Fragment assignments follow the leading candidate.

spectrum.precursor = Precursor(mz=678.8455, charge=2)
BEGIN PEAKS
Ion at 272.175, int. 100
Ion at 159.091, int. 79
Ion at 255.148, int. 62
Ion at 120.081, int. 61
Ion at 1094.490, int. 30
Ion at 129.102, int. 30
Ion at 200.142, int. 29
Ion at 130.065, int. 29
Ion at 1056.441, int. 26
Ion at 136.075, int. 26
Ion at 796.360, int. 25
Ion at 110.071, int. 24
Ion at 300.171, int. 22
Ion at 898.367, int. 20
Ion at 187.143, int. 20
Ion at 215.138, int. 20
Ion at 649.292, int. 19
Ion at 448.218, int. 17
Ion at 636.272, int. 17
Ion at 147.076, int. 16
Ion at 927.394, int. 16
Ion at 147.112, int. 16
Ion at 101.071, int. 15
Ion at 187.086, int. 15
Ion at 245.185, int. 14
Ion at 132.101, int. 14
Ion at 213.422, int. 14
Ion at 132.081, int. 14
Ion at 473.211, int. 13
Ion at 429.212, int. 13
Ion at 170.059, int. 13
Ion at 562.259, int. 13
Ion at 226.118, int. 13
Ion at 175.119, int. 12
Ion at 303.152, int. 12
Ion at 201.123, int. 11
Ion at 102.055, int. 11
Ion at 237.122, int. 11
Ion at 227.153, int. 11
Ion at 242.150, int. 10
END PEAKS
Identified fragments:
ion	m/z
y1	132.10
y2	245.19
b4	473.21
b5	636.27
b7	898.37
b9-H2O	1094.49
a2	237.12
immonium H	110.07
immonium F	120.08
immonium Y	136.08
Top hit: TYAHYFDLTII
Reliability: 90%
Modifications: none; Molecular formula: C66H93N13O18; Error: +0.2 ppm; Bonds covered: 5 of 10; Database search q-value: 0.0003; Measured neutral mass: 1355.676 Da; Termini: one end was not made by the enzyme; Order taken from the database: T1-H4, F6-D7, L8-T9

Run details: Species in the dataset: Callithrix jacchus and Mus musculus. Sample conditions: health: normal; time: adult; extract: postsynaptic density fraction. The proteins had been digested by trypsin. Mass spectrometer: Q Exactive HF-X. Fragmentation method: HCD.